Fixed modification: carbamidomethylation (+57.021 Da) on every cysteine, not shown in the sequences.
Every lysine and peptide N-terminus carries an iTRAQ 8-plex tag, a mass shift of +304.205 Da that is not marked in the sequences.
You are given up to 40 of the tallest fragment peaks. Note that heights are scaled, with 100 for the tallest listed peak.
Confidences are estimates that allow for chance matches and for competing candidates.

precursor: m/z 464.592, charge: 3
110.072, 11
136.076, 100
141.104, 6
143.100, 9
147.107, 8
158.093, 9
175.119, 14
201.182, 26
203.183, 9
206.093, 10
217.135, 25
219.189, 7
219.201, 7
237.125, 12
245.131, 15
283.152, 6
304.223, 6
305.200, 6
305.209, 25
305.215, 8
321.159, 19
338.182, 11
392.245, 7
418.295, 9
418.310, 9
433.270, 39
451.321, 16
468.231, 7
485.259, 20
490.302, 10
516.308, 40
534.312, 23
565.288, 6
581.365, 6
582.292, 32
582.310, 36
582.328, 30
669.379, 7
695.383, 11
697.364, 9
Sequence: QTYIPFYR
Estimated probability: 0.99
Explained intensity: 53%; Backbone bonds with an ion: 7 of 7; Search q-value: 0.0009; Protein's organism: Arachis hypogaea; Observed mass: 1390.754 Da; Residues whose order the peaks leave open: none
Ions assigned:
110.072, 11 "n/a"
136.076, 100 "imm(Y)"
141.104, 6 "n/a"
143.100, 9 "n/a"
147.107, 8 "n/a"
158.093, 9 "y(1)-NH3"
175.119, 14 "y(1)"
201.182, 26 "n/a"
203.183, 9 "n/a"
206.093, 10 "n/a"
217.135, 25 "n/a"
219.189, 7 "n/a"
219.201, 7 "n/a"
237.125, 12 "n/a"
245.131, 15 "n/a"
283.152, 6 "n/a"
304.223, 6 "n/a"
305.200, 6 "n/a"
305.209, 25 "n/a"
305.215, 8 "intact tag"
321.159, 19 "y(2)-NH3"
338.182, 11 "y(2)"
392.245, 7 "n/a"
418.295, 9 "n/a"
418.310, 9 "n/a"
433.270, 39 "b(1)"
451.321, 16 "n/a"
468.231, 7 "y(3)-NH3"
485.259, 20 "y(3)"
490.302, 10 "n/a"
516.308, 40 "b(2)-H2O"
534.312, 23 "b(2)"
565.288, 6 "y(4)-NH3"
581.365, 6 "n/a"
582.292, 32 "n/a"
582.310, 36 "y(4)"
582.328, 30 "n/a"
669.379, 7 "a(3)"
695.383, 11 "y(5)"
697.364, 9 "n/a"

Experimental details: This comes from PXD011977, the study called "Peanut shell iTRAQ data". Sample organism: Arachis hypogaea. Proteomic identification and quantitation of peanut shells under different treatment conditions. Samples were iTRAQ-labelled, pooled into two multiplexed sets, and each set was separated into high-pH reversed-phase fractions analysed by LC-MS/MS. The sample: run type: fraction series; material: shell; extract: high-pH reversed-phase peptide fraction; itraq channels: mixed treatment conditions. Protein cleavage by trypsin. Spectra from TripleTOF 5600.